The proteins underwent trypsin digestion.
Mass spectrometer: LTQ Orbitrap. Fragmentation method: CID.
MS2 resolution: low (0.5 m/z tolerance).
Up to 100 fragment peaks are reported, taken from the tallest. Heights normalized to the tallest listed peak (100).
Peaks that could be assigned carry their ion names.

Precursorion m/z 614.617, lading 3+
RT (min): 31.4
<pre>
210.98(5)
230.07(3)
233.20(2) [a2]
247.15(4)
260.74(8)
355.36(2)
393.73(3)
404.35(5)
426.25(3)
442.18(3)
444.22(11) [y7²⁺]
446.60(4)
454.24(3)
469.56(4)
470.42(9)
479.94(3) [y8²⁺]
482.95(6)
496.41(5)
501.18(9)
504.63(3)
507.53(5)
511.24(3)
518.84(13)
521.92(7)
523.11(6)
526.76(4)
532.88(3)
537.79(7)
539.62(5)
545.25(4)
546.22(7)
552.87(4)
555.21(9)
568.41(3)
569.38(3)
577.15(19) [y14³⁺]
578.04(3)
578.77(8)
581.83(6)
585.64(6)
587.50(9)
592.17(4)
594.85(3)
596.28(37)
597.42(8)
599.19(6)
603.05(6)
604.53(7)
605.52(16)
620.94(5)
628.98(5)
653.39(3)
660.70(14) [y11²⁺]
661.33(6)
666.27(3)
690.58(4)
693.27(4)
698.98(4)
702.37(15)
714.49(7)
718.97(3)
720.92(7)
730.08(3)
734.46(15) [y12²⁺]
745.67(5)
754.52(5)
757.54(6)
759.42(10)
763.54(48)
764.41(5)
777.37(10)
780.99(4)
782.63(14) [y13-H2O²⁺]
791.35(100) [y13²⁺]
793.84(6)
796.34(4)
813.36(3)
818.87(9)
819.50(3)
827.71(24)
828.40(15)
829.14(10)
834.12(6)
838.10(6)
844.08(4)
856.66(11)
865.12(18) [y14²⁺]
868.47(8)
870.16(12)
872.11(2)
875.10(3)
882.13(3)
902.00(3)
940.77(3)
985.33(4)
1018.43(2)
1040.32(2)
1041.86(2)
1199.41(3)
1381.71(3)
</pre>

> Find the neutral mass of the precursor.
It is 1840.829 Da, since (m/z − 1.00728) × 3 gives that value.

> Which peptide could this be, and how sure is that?
* LFNM(ox)TNFAHDESIMR 0.90

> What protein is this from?
GTPase Obg (obg, A0A2T5IKC8), residues 385 to 399.